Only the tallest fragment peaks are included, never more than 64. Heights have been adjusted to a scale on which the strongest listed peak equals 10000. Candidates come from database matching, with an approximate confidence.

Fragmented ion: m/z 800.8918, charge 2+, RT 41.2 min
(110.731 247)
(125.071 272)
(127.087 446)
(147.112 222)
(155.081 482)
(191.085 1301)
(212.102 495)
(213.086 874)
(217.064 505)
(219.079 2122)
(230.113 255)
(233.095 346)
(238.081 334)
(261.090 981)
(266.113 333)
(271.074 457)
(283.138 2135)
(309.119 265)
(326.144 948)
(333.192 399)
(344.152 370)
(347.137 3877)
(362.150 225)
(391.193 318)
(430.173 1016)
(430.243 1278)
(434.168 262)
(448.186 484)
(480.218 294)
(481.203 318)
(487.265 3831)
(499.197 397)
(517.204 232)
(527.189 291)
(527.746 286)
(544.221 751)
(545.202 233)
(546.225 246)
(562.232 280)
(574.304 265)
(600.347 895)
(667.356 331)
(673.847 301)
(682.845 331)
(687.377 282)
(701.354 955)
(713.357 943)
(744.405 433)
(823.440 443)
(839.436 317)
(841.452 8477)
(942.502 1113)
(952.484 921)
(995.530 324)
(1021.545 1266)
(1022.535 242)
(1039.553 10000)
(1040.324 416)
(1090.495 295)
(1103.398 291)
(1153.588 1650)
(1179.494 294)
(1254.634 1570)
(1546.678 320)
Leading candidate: M[+15.9949]AQTNPTPGSLGPWK
Reliability: very high
Modified residues: oxidation on M1
Calculated mass: 1599.7715 Da
Error: -1.5 ppm
Explained intensity: 75%
Taxon: Homo sapiens
Fragment annotation:
(110.731 247) <?>
(125.071 272) <?>
(127.087 446) <?>
(147.112 222) <y1>
(155.081 482) <b2-CH4SO>
(191.085 1301) <a2>
(212.102 495) <internal-NP>
(213.086 874) <?>
(217.064 505) <?>
(219.079 2122) <b2>
(230.113 255) <internal-QT>
(233.095 346) <?>
(238.081 334) <?>
(261.090 981) <?>
(266.113 333) <?>
(271.074 457) <?>
(283.138 2135) <b3-CH4SO>
(309.119 265) <?>
(326.144 948) <?>
(333.192 399) <y2>
(344.152 370) <?>
(347.137 3877) <b3>
(362.150 225) <?>
(391.193 318) <?>
(430.173 1016) <b4-H2O>
(430.243 1278) <y3>
(434.168 262) <?>
(448.186 484) <b4>
(480.218 294) <?>
(481.203 318) <?>
(487.265 3831) <y4>
(499.197 397) <?>
(517.204 232) <?>
(527.189 291) <?>
(527.746 286) <?>
(544.221 751) <b5-H2O>
(545.202 233) <b5-NH3>
(546.225 246) <?>
(562.232 280) <b5>
(574.304 265) <?>
(600.347 895) <y5>
(667.356 331) <?>
(673.847 301) <?>
(682.845 331) <y13-H2O²⁺>
(687.377 282) <y6>
(701.354 955) <?>
(713.357 943) <?>
(744.405 433) <y7>
(823.440 443) <y8-H2O>
(839.436 317) <?>
(841.452 8477) <y8>
(942.502 1113) <y9>
(952.484 921) <?>
(995.530 324) <?>
(1021.545 1266) <y10-H2O>
(1022.535 242) <y10-NH3>
(1039.553 10000) <y10>
(1040.324 416) <?>
(1090.495 295) <?>
(1103.398 291) <?>
(1153.588 1650) <y11>
(1179.494 294) <?>
(1254.634 1570) <y12>
(1546.678 320) <?>

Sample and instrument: Species: Homo sapiens. The proteins had been digested by trypsin. The fragments were produced by HCD.